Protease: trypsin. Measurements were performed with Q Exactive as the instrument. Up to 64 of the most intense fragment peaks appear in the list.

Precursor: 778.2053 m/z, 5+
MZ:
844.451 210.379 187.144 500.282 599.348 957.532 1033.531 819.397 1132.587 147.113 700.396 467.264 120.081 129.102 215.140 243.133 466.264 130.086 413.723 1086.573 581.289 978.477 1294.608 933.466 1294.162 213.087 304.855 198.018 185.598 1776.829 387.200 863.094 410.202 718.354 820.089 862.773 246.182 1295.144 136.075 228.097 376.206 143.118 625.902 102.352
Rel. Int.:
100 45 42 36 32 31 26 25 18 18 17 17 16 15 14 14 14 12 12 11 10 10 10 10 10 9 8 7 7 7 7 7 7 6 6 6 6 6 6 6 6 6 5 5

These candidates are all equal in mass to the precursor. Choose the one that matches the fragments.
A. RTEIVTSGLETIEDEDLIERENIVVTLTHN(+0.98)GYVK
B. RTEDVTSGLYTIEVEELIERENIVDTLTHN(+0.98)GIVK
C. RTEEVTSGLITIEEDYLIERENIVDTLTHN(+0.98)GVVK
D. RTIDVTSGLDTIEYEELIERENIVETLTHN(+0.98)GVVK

Answer: A
How many b and y ions does each candidate match? 19 for A, 4 for B, 7 for C and 2 for D.

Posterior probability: 98%
What each peak is:
- y1-18, 129.102
- y1-17, 130.086
- immonium Y, 136.075
- y1, 147.113
- internal TI-28, 187.144
- internal TI, 215.140
- internal EI, 243.133
- y2, 246.182
- b3, 387.200
- y7^2, 410.202
- b8-18^2, 413.723
- y4, 466.264
- b4, 500.282
- y5, 581.289
- b5, 599.348
- b6, 700.396
- y6, 718.354
- y7, 819.397
- y21^3, 820.089
- b8, 844.451
- y22^3, 863.094
- b9, 957.532
- y9, 1033.531
- b10, 1086.573
- y10, 1132.587
- y22^2, 1294.162